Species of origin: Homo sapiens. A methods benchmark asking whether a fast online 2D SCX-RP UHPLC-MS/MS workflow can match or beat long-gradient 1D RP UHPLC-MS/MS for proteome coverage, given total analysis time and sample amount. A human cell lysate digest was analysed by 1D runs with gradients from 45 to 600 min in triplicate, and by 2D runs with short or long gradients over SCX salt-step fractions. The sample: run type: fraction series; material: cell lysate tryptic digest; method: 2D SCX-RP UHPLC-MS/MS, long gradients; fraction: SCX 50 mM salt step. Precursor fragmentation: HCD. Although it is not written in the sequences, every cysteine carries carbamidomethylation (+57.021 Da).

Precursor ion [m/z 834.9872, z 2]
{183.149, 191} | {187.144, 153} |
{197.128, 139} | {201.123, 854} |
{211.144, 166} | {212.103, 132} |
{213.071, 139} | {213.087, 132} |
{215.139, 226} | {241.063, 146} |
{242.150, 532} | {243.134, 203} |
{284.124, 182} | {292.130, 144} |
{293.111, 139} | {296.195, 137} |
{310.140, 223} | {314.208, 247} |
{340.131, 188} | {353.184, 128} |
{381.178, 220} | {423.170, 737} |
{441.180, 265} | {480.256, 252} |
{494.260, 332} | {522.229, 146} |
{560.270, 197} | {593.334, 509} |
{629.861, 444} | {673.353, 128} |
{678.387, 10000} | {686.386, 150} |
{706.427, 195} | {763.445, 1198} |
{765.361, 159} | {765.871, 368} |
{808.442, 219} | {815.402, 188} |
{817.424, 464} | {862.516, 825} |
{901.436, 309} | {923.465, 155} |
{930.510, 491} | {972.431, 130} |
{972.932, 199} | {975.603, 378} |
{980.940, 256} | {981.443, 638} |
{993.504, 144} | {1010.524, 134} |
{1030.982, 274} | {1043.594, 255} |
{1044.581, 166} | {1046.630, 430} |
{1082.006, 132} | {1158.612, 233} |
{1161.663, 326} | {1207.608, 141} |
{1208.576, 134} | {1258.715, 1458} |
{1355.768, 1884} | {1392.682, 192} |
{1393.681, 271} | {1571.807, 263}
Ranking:
  SLLPPDALVGLITFGR 0.99
Modified residues: none
Elemental formula: C78H129N19O21
Explained intensity: 68%
Bond coverage: 10 of 15
Identified fragments: {"183.15": "int. LP-CO", "187.14": "int. IT-CO", "197.13": "int. IT-H2O", "201.12": "b2", "211.14": "int. LP", "213.09": "int. PD", "215.14": "int. IT", "284.12": "int. PDA", "296.20": "b3-H2O", "310.14": "int. PPD", "314.21": "b3", "381.18": "int. PPDA", "480.26": "y4", "494.26": "int. PPDAL", "629.86": "y12^2", "678.39": "y13^2", "706.43": "y6", "763.45": "y7", "862.52": "y8", "975.60": "y9", "1046.63": "y10", "1161.66": "y11", "1258.72": "y12", "1355.77": "y13"}